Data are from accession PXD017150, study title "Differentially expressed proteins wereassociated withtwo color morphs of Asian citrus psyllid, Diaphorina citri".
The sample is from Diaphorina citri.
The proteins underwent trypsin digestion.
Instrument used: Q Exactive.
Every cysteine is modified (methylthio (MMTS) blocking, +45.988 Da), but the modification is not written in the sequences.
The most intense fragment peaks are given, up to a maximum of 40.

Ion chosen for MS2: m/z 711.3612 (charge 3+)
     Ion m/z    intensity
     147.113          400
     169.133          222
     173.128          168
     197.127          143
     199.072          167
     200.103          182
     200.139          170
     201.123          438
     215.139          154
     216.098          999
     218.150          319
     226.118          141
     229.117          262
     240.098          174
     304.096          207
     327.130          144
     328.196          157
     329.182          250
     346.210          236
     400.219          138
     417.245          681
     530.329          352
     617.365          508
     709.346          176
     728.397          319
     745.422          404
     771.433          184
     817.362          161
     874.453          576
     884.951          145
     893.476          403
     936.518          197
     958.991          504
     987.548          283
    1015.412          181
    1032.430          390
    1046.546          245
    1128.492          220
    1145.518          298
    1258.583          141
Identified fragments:
y1	147.11
y2	218.15
y3	346.21
y4	417.25
y5	530.33
y6	617.37
y7	745.42
y8	874.45
y9	987.55
y14^2	771.43
y16^2	893.48
y17^2	958.99
b2	216.10
b9	1032.43
b10	1145.52
y2-18	200.14
y2-17	201.12
y3-18	328.20
y3-17	329.18
y4-17	400.22
y7-17	728.40
y16-17^2	884.95
b2-17	199.07
b9-17	1015.41
b10-17	1128.49
internal AQ	200.10
Proposed peptide: TNMEDDRVALLEQSLAQAK
Estimated probability: 99%
Chemical formula: C88H150N26O33S
Monoisotopic mass: 2131.0579 Da
Precursor error: +1.8 ppm
Intensity explained: 78%
Backbone bonds with an ion: 13 of 18
Protein: Eukaryotic translation initiation factor 5B isoform X3 (LOC103506877, A0A3Q0IMY2)
Location: 507-525
Taxon: Diaphorina citri
Precursor neutral mass: 2131.062 Da